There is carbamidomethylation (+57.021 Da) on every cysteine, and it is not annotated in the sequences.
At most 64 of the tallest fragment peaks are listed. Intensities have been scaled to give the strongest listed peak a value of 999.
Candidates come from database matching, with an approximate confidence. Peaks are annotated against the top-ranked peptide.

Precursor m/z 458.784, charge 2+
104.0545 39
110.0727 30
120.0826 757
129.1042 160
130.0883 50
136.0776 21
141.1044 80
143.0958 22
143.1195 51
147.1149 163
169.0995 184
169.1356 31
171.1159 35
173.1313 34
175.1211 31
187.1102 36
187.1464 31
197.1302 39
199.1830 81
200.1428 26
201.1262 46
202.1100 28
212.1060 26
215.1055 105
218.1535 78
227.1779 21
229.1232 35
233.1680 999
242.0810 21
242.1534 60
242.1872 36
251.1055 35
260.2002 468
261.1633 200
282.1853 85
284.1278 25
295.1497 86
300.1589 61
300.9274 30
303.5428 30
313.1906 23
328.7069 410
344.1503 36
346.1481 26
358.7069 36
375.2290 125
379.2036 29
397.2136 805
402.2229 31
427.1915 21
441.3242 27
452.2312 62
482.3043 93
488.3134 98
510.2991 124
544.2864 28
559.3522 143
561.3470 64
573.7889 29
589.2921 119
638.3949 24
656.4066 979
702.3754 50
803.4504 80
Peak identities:
a2+: 233.1680
y6+: 656.4066
PAID internal: 397.2136
imm. F: 120.0826
y2+: 260.2002
y6++: 328.7069
b2+: 261.1633
PA internal: 169.0995
y1+: 147.1149
y1-H2O+: 129.1042
y5+: 559.3522
y3+: 375.2290
PAIDI internal: 510.2991
y4+: 488.3134
PAI internal: 282.1853
PA-CO internal: 141.1044
AID internal: 300.1589
y1-NH3+: 130.0883
ID-CO internal: 201.1262
y2-H2O+: 242.1872
ID internal: 229.1232
y6-H2O+: 638.3949
Possible peptides:
1) IFPAIDIK (confidence 98%)
Mods: none | Theoretical neutral mass: 915.5430 Da | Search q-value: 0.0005

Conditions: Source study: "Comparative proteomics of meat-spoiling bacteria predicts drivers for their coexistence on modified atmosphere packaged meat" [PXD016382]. Protein cleavage by trypsin. The instrument in this experiment was Q Exactive HF-X; ions were fragmented by HCD.